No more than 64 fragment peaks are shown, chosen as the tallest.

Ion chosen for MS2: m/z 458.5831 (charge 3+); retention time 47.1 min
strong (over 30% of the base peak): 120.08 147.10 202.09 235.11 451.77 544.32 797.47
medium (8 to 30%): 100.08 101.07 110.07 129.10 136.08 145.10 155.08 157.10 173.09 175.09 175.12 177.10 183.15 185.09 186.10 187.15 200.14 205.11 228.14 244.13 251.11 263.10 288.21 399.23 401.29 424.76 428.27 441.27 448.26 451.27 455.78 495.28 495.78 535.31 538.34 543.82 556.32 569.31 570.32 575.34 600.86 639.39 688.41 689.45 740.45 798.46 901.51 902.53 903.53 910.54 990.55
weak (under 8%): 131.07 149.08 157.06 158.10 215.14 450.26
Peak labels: 175.12 y1, 288.21 y2, 401.29 y3, 538.34 y4, 639.39 y5, 740.45 y6, 797.47 y7, 399.23 y7²⁺, 910.54 y8, 455.78 y8²⁺, 556.32 y10²⁺, 263.10 b2, 235.11 a2, 110.07 immonium H, 120.08 immonium F
Possible peptides:
  DFSNLGTTHLLR (99%)
Modifications: none | Molecular formula: C60H96N18O19 | Monoisotopic mass: 1372.7099 Da | Intensity explained: 33% | Backbone bonds with an ion: 9 of 11 | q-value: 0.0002 | Peptide ends: one end was not made by the enzyme

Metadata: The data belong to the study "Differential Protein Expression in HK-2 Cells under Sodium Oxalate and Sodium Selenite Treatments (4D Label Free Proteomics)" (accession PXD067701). The sample was taken from Homo sapiens. Experimental condition: strain: HK-2; material: cells. Enzyme: trypsin. Spectra were recorded on Q Exactive using HCD fragmentation.